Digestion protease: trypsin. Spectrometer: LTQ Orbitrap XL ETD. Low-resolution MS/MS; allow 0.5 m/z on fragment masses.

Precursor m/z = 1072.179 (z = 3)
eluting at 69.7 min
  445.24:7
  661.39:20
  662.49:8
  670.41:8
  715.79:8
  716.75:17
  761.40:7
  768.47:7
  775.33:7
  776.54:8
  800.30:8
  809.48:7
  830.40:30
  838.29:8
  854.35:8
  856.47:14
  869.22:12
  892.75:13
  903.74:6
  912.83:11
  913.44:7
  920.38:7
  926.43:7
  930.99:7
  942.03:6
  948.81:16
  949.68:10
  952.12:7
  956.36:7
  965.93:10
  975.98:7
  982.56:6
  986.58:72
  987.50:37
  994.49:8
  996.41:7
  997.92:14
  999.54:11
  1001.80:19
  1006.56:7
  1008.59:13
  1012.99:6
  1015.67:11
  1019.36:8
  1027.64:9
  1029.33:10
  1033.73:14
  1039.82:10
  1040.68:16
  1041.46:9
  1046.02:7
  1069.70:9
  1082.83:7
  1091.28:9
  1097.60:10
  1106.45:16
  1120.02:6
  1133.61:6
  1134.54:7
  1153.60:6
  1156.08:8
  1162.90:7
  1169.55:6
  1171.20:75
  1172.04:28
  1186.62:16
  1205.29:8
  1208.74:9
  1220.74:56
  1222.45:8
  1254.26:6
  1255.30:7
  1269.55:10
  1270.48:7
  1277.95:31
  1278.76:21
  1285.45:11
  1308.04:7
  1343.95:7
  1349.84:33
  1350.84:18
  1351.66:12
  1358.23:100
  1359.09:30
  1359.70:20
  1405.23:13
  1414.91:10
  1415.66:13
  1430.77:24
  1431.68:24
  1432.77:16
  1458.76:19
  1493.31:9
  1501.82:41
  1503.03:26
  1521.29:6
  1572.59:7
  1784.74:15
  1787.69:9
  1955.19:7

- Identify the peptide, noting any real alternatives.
  - LVSSLC(+57.02)DVC(+57.02)DAVAHQEPFEAPLDIEMLR 0.99

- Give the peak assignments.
  1358.23 y23 2+; 1171.20 y20 2+; 986.58 y8; 1220.74 y21 2+; 1501.82 y26 2+; 987.50 y8 isotope; 1277.95 b23 2+ or y22 2+; 1431.68 y12 isotope; 1430.77 y12; 661.39 y5; 1001.80 y26 3+; 1186.62 y10; 948.81 y16 2+; 1784.74 b16; 1033.73 y18 2+; 856.47 b8-H2O; 997.92 y17 2+; 892.75 b16 2+; 912.83 y15 2+; 1414.91 y24 2+; 1091.28 y19 2+; 662.49 y5 isotope; 776.54 y6; 775.33 b7; 445.24 y7 2+; 1169.55 y10-NH3

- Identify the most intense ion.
  Assignment for m/z 1358.23: y23 2+, i.e. the last 23 residues (CDVCDAVAHQEPFEAPLDIEMLR), charge 2+.

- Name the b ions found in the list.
  b7 and b16.

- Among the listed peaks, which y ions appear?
  y5, y6, y7, y8, y10, y12, y15, y16, y17, y18, y19, y20, y21, y23, y24 and y26.